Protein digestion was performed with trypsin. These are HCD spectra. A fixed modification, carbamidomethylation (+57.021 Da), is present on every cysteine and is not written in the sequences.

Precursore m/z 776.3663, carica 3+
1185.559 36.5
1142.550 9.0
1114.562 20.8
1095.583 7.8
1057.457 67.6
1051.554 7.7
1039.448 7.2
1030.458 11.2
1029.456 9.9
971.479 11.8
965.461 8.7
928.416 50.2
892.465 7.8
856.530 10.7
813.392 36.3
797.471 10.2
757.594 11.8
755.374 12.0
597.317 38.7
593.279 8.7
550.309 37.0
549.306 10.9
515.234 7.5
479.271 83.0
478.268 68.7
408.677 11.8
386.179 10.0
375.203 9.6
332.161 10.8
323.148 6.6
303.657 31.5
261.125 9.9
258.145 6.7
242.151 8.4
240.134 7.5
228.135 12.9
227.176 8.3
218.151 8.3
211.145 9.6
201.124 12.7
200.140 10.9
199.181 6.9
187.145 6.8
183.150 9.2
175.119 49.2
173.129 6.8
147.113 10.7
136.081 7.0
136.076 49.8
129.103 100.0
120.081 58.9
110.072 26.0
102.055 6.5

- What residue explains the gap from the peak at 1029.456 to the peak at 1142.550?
  The separation is 113.094, consistent with leucine or isoleucine (L/I) at residue mass 113.084.

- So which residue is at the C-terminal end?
  That is arginine (R).

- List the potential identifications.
  GDGRPWM(ox)VNIKEDTDFFQR (0.99)

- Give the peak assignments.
  102.055: imm. E; 120.081: imm. F; 175.119: y1; 386.179: b4; 408.677: b7^2; 515.234: b9^2; 593.279: y9^2; 597.317: y4; 813.392: y6; 928.416: y7; 965.461: b9-CH4SO; 971.479: y15^2; 1029.456: b9; 1030.458: b9 13C; 1039.448: y8-H2O; 1057.457: y8; 1142.550: b10; 1185.559: y9

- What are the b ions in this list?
  b4, b7, b9 and b10.

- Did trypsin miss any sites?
  The missed-cleavage count is 1, with no cut after K11.

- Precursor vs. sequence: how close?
  The expected m/z is 776.3673, making the error -1.3 ppm.

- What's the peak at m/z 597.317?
  Ion y4 is the peak at m/z 597.317: the last 4 residues (FFQR), charge 1+.